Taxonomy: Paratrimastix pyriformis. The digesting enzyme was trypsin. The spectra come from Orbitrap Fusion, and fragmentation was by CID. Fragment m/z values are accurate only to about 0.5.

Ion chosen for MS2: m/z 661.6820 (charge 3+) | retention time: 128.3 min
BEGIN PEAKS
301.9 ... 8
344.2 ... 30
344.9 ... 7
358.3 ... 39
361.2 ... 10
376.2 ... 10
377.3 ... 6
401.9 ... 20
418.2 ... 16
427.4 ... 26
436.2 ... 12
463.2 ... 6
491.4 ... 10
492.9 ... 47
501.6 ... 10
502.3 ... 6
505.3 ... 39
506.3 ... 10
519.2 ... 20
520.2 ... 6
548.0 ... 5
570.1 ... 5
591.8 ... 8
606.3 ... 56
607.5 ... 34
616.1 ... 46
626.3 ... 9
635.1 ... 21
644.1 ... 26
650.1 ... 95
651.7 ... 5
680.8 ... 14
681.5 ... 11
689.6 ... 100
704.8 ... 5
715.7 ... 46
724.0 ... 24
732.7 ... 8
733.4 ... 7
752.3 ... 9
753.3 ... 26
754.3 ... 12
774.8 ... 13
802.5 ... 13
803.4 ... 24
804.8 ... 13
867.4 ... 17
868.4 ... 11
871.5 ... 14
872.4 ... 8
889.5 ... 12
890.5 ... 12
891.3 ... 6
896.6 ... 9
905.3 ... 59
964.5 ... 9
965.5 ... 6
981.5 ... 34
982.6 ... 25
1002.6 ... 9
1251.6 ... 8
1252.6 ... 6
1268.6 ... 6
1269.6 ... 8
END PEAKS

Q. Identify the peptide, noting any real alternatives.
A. [+229.1629]-FQPISSLNNFSTGWR, very strong, 99%

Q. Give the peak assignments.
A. 689.6 b10²⁺ | 905.3 b14²⁺ | 606.3 y5 | 492.9 b7-H2O²⁺ | 616.1 b9²⁺ | 358.3 b4²⁺ | 505.3 b2 | 981.5 y8 | 344.2 y2-NH3 | 753.3 y6 | 982.6 y8+i | 724.0 b11-H2O²⁺ | 635.1 y11²⁺ | 519.2 y4 | 401.9 b5²⁺ | 867.4 y7 | 418.2 y3 | 871.5 b6-H2O | 802.5 b5 | 754.3 y6+i | 889.5 b6 | 868.4 y7+i | 361.2 y2 | 491.4 y8²⁺ | 506.3 b2+i | 501.6 b7²⁺ | 1002.6 b7 | 591.8 y10²⁺ | 1251.6 y11-NH3 | 732.7 b11²⁺ | 520.2 y4+i | 1268.6 y11 | 1252.6 y11-NH3+i | 548.0 y9²⁺

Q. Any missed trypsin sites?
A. None.

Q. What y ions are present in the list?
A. y2, y3, y4, y5, y6, y7, y8, y9, y10 and y11.